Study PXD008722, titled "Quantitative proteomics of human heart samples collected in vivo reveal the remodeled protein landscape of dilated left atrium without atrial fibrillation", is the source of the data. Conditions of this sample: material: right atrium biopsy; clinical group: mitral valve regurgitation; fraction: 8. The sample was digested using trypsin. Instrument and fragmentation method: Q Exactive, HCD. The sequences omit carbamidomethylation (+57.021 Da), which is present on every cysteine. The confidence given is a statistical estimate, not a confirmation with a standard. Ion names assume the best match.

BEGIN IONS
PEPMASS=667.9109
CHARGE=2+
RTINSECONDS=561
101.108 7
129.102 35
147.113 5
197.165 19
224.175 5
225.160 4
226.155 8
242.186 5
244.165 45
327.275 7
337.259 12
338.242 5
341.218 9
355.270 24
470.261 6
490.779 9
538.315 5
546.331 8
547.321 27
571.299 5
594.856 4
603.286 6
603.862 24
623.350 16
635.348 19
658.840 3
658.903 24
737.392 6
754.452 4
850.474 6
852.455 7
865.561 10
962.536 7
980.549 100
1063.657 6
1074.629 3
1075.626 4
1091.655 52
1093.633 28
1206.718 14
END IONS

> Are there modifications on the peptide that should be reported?
Nope.

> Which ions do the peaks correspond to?
101.108 is a1+, 129.102 is y1-H2O+, 147.113 is y1+, 224.175 is b2-H2O+, 225.160 is b2-NH3+, 226.155 is y2-H2O+, 242.186 is b2+, 244.165 is y2+, 327.275 is a3+, 337.259 is b3-H2O+, 338.242 is b3-NH3+, 355.270 is b3+, 470.261 is y4+, 490.779 is y8++, 538.315 is y9-H2O++, 546.331 is b9++, 547.321 is y9++, 594.856 is b10++, 603.862 is y10++, 658.903 is p-H2O++, 737.392 is int. PERKPE, 754.452 is y6+, 865.561 is b7+, 962.536 is y8-H2O+, 980.549 is y8+, 1063.657 is a9+, 1074.629 is b9-NH3+, 1075.626 is y9-H2O+, 1091.655 is b9+, 1093.633 is y9+, 1206.718 is y10+

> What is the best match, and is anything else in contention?
#1 KLLPERKPEPK (almost certain, 99%)